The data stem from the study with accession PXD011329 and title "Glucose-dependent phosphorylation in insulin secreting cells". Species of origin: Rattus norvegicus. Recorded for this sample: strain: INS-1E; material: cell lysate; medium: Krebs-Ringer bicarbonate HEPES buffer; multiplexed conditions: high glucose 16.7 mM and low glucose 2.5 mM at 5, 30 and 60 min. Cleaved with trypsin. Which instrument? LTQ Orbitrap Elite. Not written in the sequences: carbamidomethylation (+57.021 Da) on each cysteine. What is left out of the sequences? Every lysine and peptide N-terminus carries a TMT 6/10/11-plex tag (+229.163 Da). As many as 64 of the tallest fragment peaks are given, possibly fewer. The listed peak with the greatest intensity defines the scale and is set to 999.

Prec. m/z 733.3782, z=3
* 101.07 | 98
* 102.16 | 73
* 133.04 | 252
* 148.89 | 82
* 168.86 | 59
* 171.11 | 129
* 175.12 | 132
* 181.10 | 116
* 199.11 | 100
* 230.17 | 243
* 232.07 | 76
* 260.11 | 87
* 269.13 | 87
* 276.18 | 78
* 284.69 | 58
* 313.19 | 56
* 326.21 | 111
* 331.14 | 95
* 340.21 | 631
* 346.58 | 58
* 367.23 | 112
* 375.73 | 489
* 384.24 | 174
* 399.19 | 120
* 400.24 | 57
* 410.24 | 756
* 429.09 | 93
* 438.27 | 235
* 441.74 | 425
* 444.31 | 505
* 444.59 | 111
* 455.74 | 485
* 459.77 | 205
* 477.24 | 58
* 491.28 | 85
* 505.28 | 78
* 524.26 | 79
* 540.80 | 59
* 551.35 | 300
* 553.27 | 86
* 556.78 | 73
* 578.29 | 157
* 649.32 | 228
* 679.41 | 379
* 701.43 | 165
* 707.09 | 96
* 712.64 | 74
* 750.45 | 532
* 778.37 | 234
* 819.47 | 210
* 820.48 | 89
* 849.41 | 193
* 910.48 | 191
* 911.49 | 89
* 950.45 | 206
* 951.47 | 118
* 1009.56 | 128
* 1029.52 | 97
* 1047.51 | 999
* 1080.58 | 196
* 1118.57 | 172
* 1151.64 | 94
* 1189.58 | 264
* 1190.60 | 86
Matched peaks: 175.12 [y1], 477.24 [y4], 578.29 [y5], 649.32 [y6], 778.37 [y7], 849.41 [y8], 950.45 [y9], 1047.51 [y10], 524.26 [y10++], 1189.58 [y12], 367.23 [b1], 438.27 [b2], 551.35 [b3], 276.18 [b3++], 679.41 [b4], 340.21 [b4++], 750.45 [b5], 375.73 [b5++], 910.48 [b6], 455.74 [b6++], 1009.56 [b7], 505.28 [b7++], 1080.58 [b8], 540.80 [b8++], 171.11 [int(VA)], 181.10 [int(PT-H2O)], 199.11 [int(PT)], 232.07 [int(AC)], 260.11 [int(CV)], 313.19 [int(ALQ)], 331.14 [int(ACV)], 399.19 [int(PTAE)], 101.07 [imm(Q)], 133.04 [imm(C(cam))], 230.17 [whole tag]
Best match: HALQACVAAPTAEATSNTR
Probability correct: 99%
Precursor error: +0.7 ppm
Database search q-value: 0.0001
Protein: Ribosomal RNA processing 1B (Rrp1b, A0ABK0LB97)
Taxon: Rattus norvegicus
Precursor neutral mass: 2197.113 Da
Order taken from the database: S16-T18